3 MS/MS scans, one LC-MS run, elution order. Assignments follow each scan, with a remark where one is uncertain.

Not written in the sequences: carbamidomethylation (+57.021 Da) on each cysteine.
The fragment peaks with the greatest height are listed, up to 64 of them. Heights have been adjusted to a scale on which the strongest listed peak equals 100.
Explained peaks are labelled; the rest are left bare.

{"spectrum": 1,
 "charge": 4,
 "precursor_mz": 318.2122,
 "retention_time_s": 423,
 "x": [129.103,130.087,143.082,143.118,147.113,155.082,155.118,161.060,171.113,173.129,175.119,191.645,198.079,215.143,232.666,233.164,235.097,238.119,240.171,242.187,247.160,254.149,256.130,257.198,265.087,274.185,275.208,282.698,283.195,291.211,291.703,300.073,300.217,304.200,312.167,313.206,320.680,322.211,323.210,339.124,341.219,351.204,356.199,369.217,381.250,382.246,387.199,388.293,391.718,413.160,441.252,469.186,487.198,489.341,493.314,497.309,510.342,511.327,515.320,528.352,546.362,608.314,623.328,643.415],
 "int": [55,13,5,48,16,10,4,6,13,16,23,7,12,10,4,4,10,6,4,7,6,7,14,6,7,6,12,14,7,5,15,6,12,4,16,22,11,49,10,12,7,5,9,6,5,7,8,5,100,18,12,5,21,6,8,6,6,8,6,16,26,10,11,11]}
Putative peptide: not identified

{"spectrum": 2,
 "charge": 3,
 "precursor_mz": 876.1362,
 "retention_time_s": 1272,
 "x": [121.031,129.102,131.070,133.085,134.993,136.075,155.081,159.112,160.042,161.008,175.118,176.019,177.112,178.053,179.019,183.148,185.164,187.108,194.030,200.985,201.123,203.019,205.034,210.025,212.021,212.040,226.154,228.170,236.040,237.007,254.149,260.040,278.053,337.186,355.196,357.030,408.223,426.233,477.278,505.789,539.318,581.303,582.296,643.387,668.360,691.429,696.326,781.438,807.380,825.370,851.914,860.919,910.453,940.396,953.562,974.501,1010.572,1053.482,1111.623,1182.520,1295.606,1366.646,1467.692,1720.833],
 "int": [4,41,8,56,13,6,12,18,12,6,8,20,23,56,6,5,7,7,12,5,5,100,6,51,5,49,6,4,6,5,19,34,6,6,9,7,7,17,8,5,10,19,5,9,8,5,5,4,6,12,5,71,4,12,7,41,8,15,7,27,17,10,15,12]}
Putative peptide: no confident match

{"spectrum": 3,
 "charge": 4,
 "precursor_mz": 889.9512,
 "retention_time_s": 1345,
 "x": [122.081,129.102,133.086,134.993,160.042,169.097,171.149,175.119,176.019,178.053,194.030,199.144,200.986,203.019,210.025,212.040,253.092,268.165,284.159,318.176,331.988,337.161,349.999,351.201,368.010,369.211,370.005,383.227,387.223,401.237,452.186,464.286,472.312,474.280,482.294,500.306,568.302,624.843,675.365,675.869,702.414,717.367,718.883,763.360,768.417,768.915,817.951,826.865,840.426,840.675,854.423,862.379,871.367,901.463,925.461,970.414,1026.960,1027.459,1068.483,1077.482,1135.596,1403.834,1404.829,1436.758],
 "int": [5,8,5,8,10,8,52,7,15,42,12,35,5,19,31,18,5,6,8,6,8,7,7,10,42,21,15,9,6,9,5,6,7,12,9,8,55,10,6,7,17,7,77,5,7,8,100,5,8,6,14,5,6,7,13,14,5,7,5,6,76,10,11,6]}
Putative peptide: unassigned

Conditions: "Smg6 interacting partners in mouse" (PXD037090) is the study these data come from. The sample derives from Mus musculus. Sample details: material: testis lysate; treatment: immunoprecipitation with anti-SMG6. Cleavage enzyme: trypsin. These are HCD spectra acquired on LTQ Orbitrap Elite.